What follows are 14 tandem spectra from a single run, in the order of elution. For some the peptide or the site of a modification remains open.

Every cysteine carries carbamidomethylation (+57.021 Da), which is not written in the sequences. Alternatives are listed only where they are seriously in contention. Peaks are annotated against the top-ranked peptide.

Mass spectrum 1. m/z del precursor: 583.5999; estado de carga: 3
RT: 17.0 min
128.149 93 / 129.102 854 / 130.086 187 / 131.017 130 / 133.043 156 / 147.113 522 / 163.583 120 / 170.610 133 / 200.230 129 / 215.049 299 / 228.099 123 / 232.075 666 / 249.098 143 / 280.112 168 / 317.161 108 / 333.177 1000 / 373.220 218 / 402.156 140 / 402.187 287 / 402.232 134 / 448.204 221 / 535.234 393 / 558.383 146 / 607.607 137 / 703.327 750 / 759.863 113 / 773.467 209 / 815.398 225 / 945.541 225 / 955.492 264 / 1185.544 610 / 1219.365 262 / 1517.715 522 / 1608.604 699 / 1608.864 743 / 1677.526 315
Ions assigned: 147.11: y1; 333.18: y3; 448.20: y4; 535.23: y5; 703.33: y7; 1517.72: y15; 232.08: b2; 129.10: y1-H2O; 130.09: y1-NH3; 133.04: imm. C(cam)
Proposed peptide: ACSTNTRPSAPASDGEK [strong, 90%]
Elemental formula: C68H113N23O29S
Monoisotopic mass: 1747.7795 Da
Neutral mass: 1747.778 Da

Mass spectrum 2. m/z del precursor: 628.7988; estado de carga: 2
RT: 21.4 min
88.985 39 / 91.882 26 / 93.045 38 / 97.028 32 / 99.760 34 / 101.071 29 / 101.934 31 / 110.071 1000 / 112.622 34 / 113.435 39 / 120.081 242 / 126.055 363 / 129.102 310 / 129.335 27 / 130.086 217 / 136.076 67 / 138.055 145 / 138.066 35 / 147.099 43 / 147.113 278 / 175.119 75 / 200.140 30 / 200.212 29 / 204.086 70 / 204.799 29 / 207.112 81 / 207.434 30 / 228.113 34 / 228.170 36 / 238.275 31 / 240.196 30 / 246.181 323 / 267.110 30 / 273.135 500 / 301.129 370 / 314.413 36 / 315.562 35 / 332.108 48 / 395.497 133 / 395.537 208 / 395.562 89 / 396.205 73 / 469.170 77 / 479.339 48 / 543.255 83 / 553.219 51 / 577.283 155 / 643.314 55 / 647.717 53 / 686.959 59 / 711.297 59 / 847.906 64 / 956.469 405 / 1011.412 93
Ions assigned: 147.11: y1; 246.18: y2; 577.28: y5; 956.47: y8; 301.13: b2; 543.26: b4; 1011.41: b8; 129.10: y1-H2O; 130.09: y1-NH3; 228.17: y2-H2O; 396.21: b3-H2O; 273.14: a2; 267.11: EH internal; 332.11: TDD internal; 469.17: HTDD internal; 110.07: imm. H; 136.08: imm. Y
Proposed peptide: HYLEHTDDVK [very strong, 99%]
Elemental formula: C55H81N15O19
Monoisotopic mass: 1255.5833 Da
Neutral mass: 1255.583 Da

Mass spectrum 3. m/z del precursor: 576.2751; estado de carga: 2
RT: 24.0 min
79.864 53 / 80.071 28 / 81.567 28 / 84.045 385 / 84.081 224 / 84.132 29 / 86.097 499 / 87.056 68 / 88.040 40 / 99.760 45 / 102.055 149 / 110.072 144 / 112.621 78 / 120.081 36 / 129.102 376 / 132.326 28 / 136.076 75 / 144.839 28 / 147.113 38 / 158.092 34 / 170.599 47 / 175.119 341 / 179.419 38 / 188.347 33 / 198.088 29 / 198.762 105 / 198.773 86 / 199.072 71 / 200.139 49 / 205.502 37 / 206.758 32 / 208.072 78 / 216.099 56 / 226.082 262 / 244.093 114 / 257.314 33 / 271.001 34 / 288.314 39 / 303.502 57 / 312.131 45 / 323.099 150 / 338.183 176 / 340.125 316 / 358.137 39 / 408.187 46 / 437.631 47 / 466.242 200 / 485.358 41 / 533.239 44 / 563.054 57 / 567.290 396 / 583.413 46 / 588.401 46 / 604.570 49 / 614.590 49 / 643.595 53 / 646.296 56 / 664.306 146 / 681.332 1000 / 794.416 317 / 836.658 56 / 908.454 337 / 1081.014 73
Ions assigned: 175.12: y1; 338.18: y2; 466.24: y3; 567.29: y4; 681.33: y5; 794.42: y6; 908.45: y7; 244.09: b2; 358.14: b3; 158.09: y1-NH3; 664.31: y5-NH3; 226.08: b2-H2O; 340.13: b3-H2O; 102.06: a1; 216.10: a2; 84.05: imm. E-H2O; 86.10: imm. L/I; 87.06: imm. N; 136.08: imm. Y
Proposed peptide: ENNLNTQYR [very strong, 99%]
Elemental formula: C47H74N16O18
Monoisotopic mass: 1150.5367 Da
Neutral mass: 1150.536 Da

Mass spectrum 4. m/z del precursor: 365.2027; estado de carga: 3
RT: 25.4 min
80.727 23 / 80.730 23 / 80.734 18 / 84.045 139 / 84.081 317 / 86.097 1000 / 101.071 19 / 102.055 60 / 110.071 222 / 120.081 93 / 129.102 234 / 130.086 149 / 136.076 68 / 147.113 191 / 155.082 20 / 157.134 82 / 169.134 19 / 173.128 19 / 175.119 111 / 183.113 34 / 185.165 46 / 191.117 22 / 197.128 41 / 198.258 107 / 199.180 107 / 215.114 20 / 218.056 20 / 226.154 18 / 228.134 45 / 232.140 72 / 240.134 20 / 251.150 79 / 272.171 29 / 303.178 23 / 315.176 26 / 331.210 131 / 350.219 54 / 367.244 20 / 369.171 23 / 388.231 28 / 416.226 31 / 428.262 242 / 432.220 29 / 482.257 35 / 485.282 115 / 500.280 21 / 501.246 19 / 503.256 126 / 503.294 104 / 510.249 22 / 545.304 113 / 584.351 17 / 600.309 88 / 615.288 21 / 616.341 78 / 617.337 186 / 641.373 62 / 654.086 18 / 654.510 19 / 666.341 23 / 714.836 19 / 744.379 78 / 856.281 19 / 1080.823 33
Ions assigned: 175.12: y1; 666.34: y5; 315.18: b3; 428.26: b4; 584.35: b5; 641.37: b6; 503.26: y8-NH3²⁺; 86.10: imm. L/I; 136.08: imm. Y
Proposed peptide: ASRLRGDYR [very weak, 35%]; other [moderate, 65%]
Neutral mass: 1092.586 Da

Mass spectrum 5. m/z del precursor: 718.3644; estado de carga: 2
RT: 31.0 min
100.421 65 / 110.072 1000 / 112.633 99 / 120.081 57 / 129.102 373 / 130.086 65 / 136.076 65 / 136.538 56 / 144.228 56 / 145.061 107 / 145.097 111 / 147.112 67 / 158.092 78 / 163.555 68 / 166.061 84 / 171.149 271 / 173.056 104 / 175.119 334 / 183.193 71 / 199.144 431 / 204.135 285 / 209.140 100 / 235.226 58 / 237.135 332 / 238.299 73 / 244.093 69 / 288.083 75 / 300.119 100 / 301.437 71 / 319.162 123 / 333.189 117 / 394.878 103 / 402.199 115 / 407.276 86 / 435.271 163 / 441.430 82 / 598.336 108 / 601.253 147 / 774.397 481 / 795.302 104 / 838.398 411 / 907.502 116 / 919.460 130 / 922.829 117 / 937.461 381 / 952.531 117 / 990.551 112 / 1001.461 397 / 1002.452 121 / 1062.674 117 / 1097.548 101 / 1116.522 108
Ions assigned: 147.11: y1; 204.14: y2; 319.16: y3; 838.40: y8; 1001.46: y9; 199.14: b2; 435.27: b4; 598.34: b5; 129.10: y1-H2O; 130.09: y1-NH3; 402.20: y4-CH4SO; 774.40: y8-CH4SO; 937.46: y9-CH4SO; 952.53: b9-H2O; 171.15: a2; 407.28: a4; 145.06: DG-CO internal; 173.06: DG internal; 209.14: VH-CO internal; 237.14: VH internal; 110.07: imm. H; 136.08: imm. Y
Proposed peptide: VVVHYTGTLM(+15.99)DGK [very strong, 99%]
Elemental formula: C63H102N16O20S
Monoisotopic mass: 1434.7177 Da
Neutral mass: 1434.714 Da

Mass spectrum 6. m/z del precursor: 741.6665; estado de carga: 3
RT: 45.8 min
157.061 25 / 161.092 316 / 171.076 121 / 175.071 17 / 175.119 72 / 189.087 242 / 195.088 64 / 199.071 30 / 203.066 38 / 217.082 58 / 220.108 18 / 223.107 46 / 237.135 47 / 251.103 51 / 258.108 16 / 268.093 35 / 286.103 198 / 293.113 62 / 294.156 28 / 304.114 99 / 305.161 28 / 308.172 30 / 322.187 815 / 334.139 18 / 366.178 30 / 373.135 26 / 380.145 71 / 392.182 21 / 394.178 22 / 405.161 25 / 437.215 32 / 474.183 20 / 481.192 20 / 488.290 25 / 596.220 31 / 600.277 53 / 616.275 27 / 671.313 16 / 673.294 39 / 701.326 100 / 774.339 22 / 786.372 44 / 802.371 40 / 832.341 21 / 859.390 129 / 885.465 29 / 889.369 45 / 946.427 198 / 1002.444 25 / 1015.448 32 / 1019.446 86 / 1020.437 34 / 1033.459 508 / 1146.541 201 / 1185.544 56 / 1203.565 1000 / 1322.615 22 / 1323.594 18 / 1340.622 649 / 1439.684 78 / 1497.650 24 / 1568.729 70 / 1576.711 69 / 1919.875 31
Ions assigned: 175.12: y1; 322.19: y2; 437.22: y3; 600.28: y4; 701.33: y5; 802.37: y6; 859.39: y7; 946.43: y8; 1033.46: y9; 1146.54: y10; 1203.57: y11; 1340.62: y12; 1439.68: y13; 1568.73: y14; 1919.88: y17; 189.09: b2; 304.11: b3; 405.16: b4; 305.16: y2-NH3; 1015.45: y9-H2O; 1185.54: y11-H2O; 1322.62: y12-H2O; 1323.59: y12-NH3; 171.08: b2-H2O; 286.10: b3-H2O; 474.18: b5-H2O; 161.09: a2; 157.06: SS-H2O internal; 175.07: SS internal; 195.09: HG internal; 199.07: DT-H2O internal; 203.07: SD internal; 217.08: DT internal; 223.11: SY-CO internal; 237.14: VH internal; 251.10: SY internal; 293.11: YE internal; 294.16: VHG internal; 308.17: HGL internal; 366.18: EVH internal; 380.15: SYE internal; 392.18: YEV internal; 481.19: TSYE internal
Proposed peptide: TSDTSYEVHGLSSGTTYDFR [very strong, 99%]
Elemental formula: C95H139N25O37
Monoisotopic mass: 2221.9764 Da
Neutral mass: 2221.978 Da

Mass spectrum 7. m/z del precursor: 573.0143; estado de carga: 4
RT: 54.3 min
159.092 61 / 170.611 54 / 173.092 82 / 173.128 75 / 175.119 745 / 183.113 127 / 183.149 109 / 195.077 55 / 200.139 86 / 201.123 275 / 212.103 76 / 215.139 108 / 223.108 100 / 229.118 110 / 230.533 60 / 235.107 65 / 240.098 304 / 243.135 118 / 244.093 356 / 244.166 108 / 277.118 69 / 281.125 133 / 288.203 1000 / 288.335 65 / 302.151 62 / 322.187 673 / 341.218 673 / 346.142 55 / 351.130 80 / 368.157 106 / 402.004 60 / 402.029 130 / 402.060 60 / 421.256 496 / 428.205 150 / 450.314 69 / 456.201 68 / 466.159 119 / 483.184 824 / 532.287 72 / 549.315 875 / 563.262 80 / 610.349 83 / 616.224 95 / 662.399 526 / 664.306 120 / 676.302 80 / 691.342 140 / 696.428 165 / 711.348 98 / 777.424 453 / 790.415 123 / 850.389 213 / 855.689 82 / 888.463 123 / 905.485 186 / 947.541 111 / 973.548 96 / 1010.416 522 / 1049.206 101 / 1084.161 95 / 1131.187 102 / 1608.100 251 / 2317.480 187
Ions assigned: 175.12: y1; 288.20: y2; 563.26: y4; 664.31: y5; 850.39: y6; 1010.42: y7; 711.35: b6; 159.09: imm. W
Proposed peptide: FKYANSIGGGFHCWTCDIR [strong, 90%]
Elemental formula: C102H145N29O28S2
Monoisotopic mass: 2288.0255 Da
Neutral mass: 2288.028 Da

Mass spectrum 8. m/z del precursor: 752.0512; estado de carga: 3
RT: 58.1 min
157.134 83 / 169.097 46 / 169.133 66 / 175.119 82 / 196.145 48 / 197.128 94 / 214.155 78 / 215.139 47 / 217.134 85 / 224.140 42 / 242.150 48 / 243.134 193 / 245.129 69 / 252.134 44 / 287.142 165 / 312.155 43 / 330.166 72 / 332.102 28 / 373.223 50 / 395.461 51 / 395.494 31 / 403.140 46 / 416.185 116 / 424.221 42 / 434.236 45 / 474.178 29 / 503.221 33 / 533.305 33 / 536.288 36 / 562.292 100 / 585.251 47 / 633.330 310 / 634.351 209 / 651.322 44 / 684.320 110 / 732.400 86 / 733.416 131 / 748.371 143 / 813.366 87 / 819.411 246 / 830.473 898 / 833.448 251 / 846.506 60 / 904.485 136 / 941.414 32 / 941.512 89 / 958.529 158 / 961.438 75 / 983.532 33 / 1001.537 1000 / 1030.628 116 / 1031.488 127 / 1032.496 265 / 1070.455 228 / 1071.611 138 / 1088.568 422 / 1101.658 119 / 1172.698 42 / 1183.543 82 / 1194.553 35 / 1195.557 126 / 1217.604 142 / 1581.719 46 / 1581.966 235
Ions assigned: 175.12: y1; 434.24: y4; 533.31: y5; 634.35: y6; 733.42: y7; 830.47: y8; 958.53: y9; 1071.61: y10; 585.25: b5; 684.32: b6; 813.37: b7; 941.41: b8; 1070.46: b9; 1183.54: b10; 941.51: y9-NH3
Proposed peptide: (-17.03)-QSEKEVEQEIIQPVTVTTGR [strong, 90%]
Elemental formula: C96H160N26O36
Monoisotopic mass: 2253.1489 Da
Neutral mass: 2253.132 Da

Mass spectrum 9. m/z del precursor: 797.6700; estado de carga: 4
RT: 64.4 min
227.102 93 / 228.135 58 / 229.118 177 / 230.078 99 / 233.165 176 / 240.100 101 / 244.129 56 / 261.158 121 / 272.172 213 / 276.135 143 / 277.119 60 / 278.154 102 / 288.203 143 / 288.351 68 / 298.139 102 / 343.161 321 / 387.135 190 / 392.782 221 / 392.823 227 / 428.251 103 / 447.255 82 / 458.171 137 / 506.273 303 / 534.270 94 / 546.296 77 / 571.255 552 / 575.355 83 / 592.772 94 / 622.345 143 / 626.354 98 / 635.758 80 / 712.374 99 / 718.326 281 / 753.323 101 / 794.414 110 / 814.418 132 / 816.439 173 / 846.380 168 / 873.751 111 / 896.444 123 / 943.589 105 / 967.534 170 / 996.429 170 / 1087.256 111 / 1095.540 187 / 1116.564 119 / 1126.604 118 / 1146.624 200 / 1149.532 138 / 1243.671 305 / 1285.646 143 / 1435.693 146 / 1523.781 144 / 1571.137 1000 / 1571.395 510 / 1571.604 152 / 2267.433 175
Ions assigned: 261.16: y2; 447.26: y4; 712.37: y6; 967.53: y9; 229.12: b2; 343.16: b3; 626.35: b6; 244.13: y2-NH3; 794.41: y7-NH3
Proposed peptide: LDNIGLFGPPPLIFESGTTNHGVVQHSVNK [weak, 60%]; other [weak, 40%]
Neutral mass: 3186.651 Da

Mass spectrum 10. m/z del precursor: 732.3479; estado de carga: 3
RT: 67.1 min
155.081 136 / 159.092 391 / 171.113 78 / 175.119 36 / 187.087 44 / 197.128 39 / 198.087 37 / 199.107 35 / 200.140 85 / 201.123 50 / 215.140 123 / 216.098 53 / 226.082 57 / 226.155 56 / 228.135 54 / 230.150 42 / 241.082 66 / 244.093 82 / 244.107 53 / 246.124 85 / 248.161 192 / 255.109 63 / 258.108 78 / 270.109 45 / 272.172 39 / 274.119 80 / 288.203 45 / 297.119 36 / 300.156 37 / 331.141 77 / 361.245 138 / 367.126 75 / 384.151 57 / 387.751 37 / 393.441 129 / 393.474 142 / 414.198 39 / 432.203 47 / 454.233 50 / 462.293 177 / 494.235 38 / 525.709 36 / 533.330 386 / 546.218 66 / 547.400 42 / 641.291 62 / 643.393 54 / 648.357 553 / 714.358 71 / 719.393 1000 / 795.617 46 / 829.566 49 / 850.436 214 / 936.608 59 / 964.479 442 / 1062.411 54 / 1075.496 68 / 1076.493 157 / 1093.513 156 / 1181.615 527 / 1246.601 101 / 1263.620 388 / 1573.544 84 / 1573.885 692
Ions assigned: 248.16: y2; 361.25: y3; 462.29: y4; 533.33: y5; 648.36: y6; 719.39: y7; 850.44: y8; 964.48: y9; 1093.51: y10; 1263.62: y12; 546.22: b6; 230.15: y2-H2O; 1076.49: y10-NH3; 1246.60: y12-NH3; 255.11: b3-H2O; 384.15: b4-H2O; 641.29: b7-H2O; 171.11: GL internal; 197.13: TL-H2O internal; 198.09: SQ-H2O internal; 201.12: SI internal; 215.14: TL internal; 216.10: SQ internal; 226.08: EN-H2O internal; 244.09: EN internal; 244.11: WG internal; 246.12: SW-CO internal; 258.11: QE internal; 274.12: SW internal; 300.16: GLE internal; 331.14: SWG internal; 414.20: GLEN internal; 159.09: imm. W
Proposed peptide: GSQEGSISWGLENMADATLTK [very strong, 99%]
Elemental formula: C92H147N25O35S
Monoisotopic mass: 2194.0212 Da
Neutral mass: 2194.022 Da

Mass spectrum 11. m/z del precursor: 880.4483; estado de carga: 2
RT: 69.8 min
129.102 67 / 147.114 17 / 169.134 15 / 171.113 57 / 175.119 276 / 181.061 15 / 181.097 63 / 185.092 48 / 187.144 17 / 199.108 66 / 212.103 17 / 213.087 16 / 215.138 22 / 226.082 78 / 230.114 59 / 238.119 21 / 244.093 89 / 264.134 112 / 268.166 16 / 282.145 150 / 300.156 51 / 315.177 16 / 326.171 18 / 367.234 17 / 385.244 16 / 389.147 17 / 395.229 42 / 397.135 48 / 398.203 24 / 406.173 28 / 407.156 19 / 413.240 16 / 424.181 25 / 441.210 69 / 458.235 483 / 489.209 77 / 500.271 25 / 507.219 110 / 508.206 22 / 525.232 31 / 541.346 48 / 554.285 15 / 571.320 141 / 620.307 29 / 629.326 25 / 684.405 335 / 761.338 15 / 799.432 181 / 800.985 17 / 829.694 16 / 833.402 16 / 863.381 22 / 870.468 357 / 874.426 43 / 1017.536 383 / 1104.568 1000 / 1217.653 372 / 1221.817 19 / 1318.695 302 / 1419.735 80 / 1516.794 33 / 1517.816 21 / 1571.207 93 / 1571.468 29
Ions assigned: 175.12: y1; 458.24: y4; 571.32: y5; 684.41: y6; 799.43: y7; 870.47: y8; 1017.54: y9; 1104.57: y10; 1217.65: y11; 1318.70: y12; 1419.74: y13; 1516.79: y14; 244.09: b2; 441.21: y4-NH3; 500.27: y9-H2O²⁺; 226.08: b2-H2O; 424.18: b4-H2O; 525.23: b5-H2O; 171.11: PT-CO internal; 181.10: PT-H2O internal; 187.14: TL-CO internal; 199.11: PT internal; 212.10: NP internal; 215.14: TL internal; 282.15: PTT-H2O internal; 300.16: PTT internal; 413.24: PTTL internal
Proposed peptide: ENPTTLSFADLLPADR [very strong, 99%]
Elemental formula: C77H122N20O27
Monoisotopic mass: 1758.8788 Da
Neutral mass: 1758.882 Da

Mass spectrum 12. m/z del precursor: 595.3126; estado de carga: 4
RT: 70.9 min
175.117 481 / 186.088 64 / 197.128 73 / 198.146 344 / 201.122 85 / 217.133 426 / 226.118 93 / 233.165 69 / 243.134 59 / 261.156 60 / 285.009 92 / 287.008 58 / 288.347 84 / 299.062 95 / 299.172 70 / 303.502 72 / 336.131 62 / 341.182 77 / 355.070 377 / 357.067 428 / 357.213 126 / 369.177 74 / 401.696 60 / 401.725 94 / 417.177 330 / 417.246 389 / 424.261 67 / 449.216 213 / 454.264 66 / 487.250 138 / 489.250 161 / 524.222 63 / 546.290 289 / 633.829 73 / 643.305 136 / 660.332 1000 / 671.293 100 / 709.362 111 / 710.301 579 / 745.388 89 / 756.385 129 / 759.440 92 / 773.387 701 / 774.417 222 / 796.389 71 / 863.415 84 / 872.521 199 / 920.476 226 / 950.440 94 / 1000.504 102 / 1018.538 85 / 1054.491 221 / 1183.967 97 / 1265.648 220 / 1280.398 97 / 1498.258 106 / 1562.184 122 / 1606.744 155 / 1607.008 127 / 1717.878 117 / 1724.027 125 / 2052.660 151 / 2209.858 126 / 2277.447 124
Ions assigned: 175.12: y1; 1265.65: y10; 357.21: b3; 454.26: b4; 773.39: b7; 1000.50: b9; 863.42: y6-NH3; 950.44: y7-NH3; 745.39: y12-NH3²⁺; 226.12: b2-H2O
Proposed peptide: KDIPFGDVQLGQLSEWFSRR [strong, 90%]
Elemental formula: C108H164N30O31
Monoisotopic mass: 2377.2179 Da
Neutral mass: 2377.221 Da
Apparently also in the isolation window: WHRDDPFVSMSPFLNELER, charge 4, m/z 594.54; its peaks: 417.25: y3; 546.29: y4; 660.33: y5; 710.30: b5; 920.48: y7

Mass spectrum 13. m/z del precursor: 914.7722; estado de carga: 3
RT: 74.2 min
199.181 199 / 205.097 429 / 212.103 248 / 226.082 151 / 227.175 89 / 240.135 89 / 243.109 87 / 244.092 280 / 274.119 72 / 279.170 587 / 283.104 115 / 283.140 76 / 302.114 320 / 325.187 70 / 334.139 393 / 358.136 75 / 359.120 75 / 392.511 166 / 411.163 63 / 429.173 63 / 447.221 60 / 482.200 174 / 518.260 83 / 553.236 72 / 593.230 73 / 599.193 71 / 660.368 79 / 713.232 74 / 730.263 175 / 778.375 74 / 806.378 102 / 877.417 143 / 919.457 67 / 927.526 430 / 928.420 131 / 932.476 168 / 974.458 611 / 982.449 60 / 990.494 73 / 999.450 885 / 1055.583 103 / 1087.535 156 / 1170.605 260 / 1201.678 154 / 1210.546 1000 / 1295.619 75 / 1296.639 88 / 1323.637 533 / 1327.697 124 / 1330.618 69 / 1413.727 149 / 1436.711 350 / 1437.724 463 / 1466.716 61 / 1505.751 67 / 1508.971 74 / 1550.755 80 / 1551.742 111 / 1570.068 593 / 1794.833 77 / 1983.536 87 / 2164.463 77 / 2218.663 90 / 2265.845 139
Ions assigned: 279.17: y2; 205.10: b2; 334.14: b3; 447.22: b4; 518.26: b5; 928.42: b9; 999.45: b10; 1210.55: b12; 1323.64: b13; 1436.71: b14; 1550.76: b15; 283.14: APN internal; 325.19: PNI internal; 358.14: NQD internal; 359.12: DEN internal; 411.16: SADH internal; 429.17: NEGQ internal; 1437.72: b14 13C
Proposed peptide: GFELASADHAPNILNQDENEGQILF [strong, 90%]
Elemental formula: C120H180N32O42
Monoisotopic mass: 2741.2933 Da
Neutral mass: 2741.295 Da

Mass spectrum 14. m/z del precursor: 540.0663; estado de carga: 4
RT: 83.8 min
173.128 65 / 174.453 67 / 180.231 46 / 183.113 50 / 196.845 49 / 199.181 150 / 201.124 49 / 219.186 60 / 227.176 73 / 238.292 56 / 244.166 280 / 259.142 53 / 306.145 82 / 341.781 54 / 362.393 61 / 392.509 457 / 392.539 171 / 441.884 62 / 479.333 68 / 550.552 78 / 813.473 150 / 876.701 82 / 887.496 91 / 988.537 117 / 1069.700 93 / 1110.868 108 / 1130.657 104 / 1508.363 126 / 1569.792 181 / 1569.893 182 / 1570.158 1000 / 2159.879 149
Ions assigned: 244.17: y2; 1130.66: y9; 227.18: b2; 813.47: b8; 199.18: a2
Proposed peptide: ILSSLDALITGFIYLRHPK [weak, 60%]; other [weak, 40%]
Neutral mass: 2156.236 Da

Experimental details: The sample was prepared from Schistosoma mansoni. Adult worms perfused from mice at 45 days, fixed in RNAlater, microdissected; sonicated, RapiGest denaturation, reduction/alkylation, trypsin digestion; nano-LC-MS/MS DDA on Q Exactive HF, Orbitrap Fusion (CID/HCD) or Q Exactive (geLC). The sample: material: esophageal fragment; time: adult, 45 days after mouse infection. The proteins were cleaved with trypsin.